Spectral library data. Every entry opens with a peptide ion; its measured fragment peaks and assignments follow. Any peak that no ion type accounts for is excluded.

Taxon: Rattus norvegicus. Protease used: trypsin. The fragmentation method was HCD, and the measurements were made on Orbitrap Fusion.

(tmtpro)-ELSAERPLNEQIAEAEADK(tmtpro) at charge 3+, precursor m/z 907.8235
(451.320,100) <y(1)>
(305.214,40) <whole tag>
(434.257,40) <b(1)>
(786.421,34) <b(11)^2>
(637.384,31) <y(3)>
(1136.576,28) <b(18)^2 M+1>
(566.347,28) <y(2)>
(943.003,23) <b(14)^2>
(1043.544,23) <b(16)^2 M+1>
(973.528,22) <b(6)-17>
(766.426,19) <y(4)>
(979.024,18) <b(15)^2 M+1>
(1037.544,18) <y(7)>
(837.463,18) <y(5)>
(878.481,17) <b(13)^2>
(1136.075,15) <b(18)^2>
(834.453,15) <b(5)>
(842.963,14) <b(12)^2>
(1043.043,14) <b(16)^2>
(978.521,13) <b(15)^2>
(547.341,13) <b(2)>
(722.392,12) <b(10)^2>
(406.262,12) <a(1)>
(634.374,11) <b(3)>
(966.505,11) <y(6)>
(705.410,11) <b(4)>
(201.087,9) <internal-AE>
(902.152,8) <parent-17^3>
(704.363,8) <y(10)^2>
(454.230,8) <internal-PLNE>
(495.781,8) <b(6)^2>
(325.187,8) <internal-PLN>
(990.552,7) <b(6)>
Confidence: very strong

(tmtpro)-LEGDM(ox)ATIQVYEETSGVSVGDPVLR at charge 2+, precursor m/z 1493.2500
(484.324,100) <y(4)>
(719.389,17) <b(4)>
(418.298,16) <b(1)>
(175.119,11) <y(1)>
(547.341,11) <b(2)>
(390.303,9) <a(1)>
(305.214,8) <whole tag>
(467.297,6) <y(4)-17>
(271.176,5) <y(2)-17>
(842.472,5) <y(8)>
(974.510,5) <y(18)^2>
(873.461,4) <b(6)-64>
(802.425,4) <b(5)-64>
(1186.639,4) <y(12)>
(937.460,4) <b(6)>
(169.134,4) <internal-PV-28>
(1461.255,4) <parent-64^2>
(691.394,3) <a(4)>
(197.128,3) <internal-PV>
(1315.683,3) <y(13)>
(866.424,3) <b(5)>
(1038.510,3) <b(7)>
(656.373,3) <y(6)>
(1607.792,3) <y(15)>
(1087.597,3) <b(8)-64>
(519.345,3) <a(2)>
(604.362,2) <b(3)>
(1085.595,2) <y(11)>
(755.441,2) <y(7)>
(288.203,2) <y(2)>
(310.212,2) <internal-PVL>
(1314.722,2) <b(10)-64>
(1279.652,2) <b(9)>
(1215.649,2) <b(9)-64>
(998.560,2) <y(10)>
(1151.589,2) <b(8)>
(941.536,2) <y(9)>
(158.093,1) <y(1)-17>
(1133.582,1) <b(8)-18>
(1444.726,1) <y(14)>
(1834.907,1) <y(17)>
(1020.500,1) <b(7)-18>
(466.312,1) <y(4)-18>
(1817.892,1) <y(17)-17>
(1706.864,1) <y(16)>
Confidence: very strong

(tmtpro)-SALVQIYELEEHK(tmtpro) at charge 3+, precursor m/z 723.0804
(451.320,100) <y(1)>
(576.368,82) <b(3)>
(803.495,74) <b(5)>
(675.436,58) <b(4)>
(305.215,45) <whole tag>
(588.379,39) <y(2)>
(463.284,36) <b(2)>
(136.076,31) <imm. Y>
(294.693,30) <y(2)^2>
(916.579,25) <b(6)>
(350.210,19) <y(3)-18^2>
(717.422,16) <y(3)>
(293.114,15) <internal-YE>
(1251.655,14) <y(7)>
(846.463,13) <y(4)>
(480.278,11) <y(5)^2>
(959.548,11) <y(5)>
(392.247,11) <b(1)>
(228.135,10) <internal-VQ>
(1088.590,9) <y(6)>
(548.373,9) <a(3)>
(243.134,8) <internal-EL>
(414.731,7) <y(4)-18^2>
(215.139,7) <internal-EL-28>
(242.150,6) <internal-QI>
(341.219,6) <internal-LVQ>
(544.800,5) <y(6)^2>
(267.109,5) <internal-EH>
Confidence: very strong

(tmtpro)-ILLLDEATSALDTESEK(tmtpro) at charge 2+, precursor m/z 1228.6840
(418.299,100) <b(1)>
(531.383,70) <b(2)>
(644.467,50) <b(3)>
(305.215,41) <whole tag>
(451.320,40) <y(1)>
(390.304,39) <a(1)>
(667.395,27) <y(3)>
(872.578,26) <b(5)>
(897.485,20) <y(5)>
(757.551,19) <b(4)>
(1001.620,14) <b(6)>
(1012.512,13) <y(6)>
(580.363,10) <y(2)>
(1072.657,9) <b(7)>
(616.472,7) <a(3)>
(1125.596,6) <y(7)>
(796.438,6) <y(4)>
(1284.668,6) <y(9) M+1>
(1196.633,6) <y(8)>
(1385.716,5) <y(10) M+1>
(1220.183,5) <parent-17^2>
(1173.705,5) <b(8)>
(1283.665,5) <y(9)>
(1314.767,5) <b(10)-18 M+1>
(503.388,5) <a(2)>
(1313.765,4) <b(10)-18>
(1384.714,4) <y(10)>
(1456.752,3) <y(11) M+1>
(1455.753,3) <y(11)>
(1155.695,3) <b(8)-18>
(227.176,3) <internal-LL>
(778.429,3) <y(4)-18>
(1559.881,2) <b(12)>
(879.474,2) <y(5)-18>
(562.352,2) <y(2)-18>
(245.077,2) <internal-DE>
(199.181,2) <internal-LL-28>
(729.556,2) <a(4)>
(229.119,2) <internal-LD>
(1265.657,2) <y(9)-18>
(1242.729,2) <b(9)-18>
(994.500,2) <y(6)-18>
Confidence: very strong